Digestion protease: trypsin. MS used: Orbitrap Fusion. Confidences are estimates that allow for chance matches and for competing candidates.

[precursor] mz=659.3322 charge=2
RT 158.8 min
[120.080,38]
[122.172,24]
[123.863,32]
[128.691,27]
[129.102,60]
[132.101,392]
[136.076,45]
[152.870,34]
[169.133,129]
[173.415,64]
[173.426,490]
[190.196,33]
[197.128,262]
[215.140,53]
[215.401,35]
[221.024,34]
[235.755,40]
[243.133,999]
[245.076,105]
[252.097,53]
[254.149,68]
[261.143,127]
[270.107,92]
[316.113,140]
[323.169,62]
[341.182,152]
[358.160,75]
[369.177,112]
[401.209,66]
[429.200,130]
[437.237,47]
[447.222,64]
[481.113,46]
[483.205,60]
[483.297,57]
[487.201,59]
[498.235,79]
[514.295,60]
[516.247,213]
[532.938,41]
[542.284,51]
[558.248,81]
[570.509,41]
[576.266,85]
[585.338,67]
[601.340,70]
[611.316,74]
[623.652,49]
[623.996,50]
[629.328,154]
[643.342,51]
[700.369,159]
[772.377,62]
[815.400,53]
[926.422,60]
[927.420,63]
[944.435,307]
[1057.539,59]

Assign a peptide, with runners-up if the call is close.
DGPVFLADEIEL
Confidence: secure, 99%
Also possible: none close

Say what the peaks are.
120.08 (immonium F) | 132.10 (y_1) | 169.13 (internal PV-28) | 197.13 (internal PV) | 243.13 (y_2-18) | 245.08 (internal DE) | 252.10 (b_3-18) | 254.15 (internal GPV) | 261.14 (y_2) | 270.11 (b_3) | 316.11 (internal ADE) | 341.18 (a_4) | 358.16 (internal DEI) | 369.18 (b_4) | 429.20 (internal LADE) | 447.22 (internal FLAD) | 487.20 (internal DEIE) | 498.24 (b_5-18) | 516.25 (b_5) | 611.32 (b_6-18) | 629.33 (b_6) | 643.34 (internal PVFLAD) | 700.37 (b_7) | 815.40 (b_8) | 926.42 (b_9-18) | 927.42 (b_9-18 iso1) | 944.44 (b_9) | 1057.54 (b_10)

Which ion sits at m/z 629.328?
m/z 629.328 represents b_6, namely the first 6 residues (DGPVFL), charge 1+.

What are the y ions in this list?
y1 and y2.